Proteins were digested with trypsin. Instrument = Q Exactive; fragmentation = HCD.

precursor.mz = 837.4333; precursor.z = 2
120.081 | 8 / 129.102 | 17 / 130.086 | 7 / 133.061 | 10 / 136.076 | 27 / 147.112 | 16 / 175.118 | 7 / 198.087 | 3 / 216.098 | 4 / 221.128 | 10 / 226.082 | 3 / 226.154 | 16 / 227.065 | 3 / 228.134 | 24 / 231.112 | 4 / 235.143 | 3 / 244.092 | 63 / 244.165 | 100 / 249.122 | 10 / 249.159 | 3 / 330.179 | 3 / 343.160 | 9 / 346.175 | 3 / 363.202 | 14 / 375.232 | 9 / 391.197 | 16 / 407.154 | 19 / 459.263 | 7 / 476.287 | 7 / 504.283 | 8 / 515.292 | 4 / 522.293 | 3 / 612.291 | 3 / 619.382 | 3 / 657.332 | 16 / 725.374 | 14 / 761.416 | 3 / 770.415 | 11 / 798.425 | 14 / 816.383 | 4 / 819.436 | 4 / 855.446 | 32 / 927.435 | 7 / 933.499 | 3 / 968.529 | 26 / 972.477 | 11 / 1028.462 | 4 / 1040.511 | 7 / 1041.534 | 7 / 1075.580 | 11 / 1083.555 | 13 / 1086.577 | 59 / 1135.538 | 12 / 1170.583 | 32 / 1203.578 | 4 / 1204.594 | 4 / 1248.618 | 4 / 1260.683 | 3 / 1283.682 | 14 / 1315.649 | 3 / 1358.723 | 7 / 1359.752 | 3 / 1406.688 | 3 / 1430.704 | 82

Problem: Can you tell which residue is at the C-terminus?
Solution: The residue is lysine (K).

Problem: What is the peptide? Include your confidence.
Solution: GGLYLSDIGPWRDPK [99%]

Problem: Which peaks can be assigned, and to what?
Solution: 129.102 is y1-H2O | 130.086 is y1-NH3 | 136.076 is immonium Y | 147.112 is y1 | 226.154 is y2-H2O | 228.134 is b3 | 244.165 is y2 | 363.202 is a4 | 391.197 is b4 | 476.287 is a5 | 504.283 is b5 | 515.292 is y4 | 798.425 is y6 | 855.446 is y7 | 968.529 is y8 | 1083.555 is y9 | 1170.583 is y10 | 1283.682 is y11 | 1430.704 is b13

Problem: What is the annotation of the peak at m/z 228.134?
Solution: m/z 228.134 represents b3, namely the first 3 residues (GGL), charge 1+.